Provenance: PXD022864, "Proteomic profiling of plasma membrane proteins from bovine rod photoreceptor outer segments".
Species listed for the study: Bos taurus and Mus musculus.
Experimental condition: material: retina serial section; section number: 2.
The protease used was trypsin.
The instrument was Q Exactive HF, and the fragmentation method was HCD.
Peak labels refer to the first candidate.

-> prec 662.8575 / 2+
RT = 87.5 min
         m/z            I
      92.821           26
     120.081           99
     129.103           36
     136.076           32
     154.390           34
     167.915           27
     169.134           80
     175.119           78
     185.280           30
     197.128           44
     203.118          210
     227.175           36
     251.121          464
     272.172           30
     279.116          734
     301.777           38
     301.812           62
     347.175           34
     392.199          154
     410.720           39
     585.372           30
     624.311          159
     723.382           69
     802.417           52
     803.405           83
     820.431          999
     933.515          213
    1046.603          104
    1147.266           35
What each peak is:
y1 +R	175.119
y6	624.311
y7 +V	723.382
y8 +P	820.431
y8++	410.720
y9 +L	933.515
y10 +I	1046.603
b2 +FM	279.116
b3 +I	392.199
y8-H2O	802.417
y8-NH3	803.405
a2	251.121
internal PV-CO	169.134
internal PV	197.128
internal IL	227.175
immonium F	120.081
Suggested sequence: FMILPVGASSFR (firm, 99%)
Modified residues: none
Specificity: one end was not made by the enzyme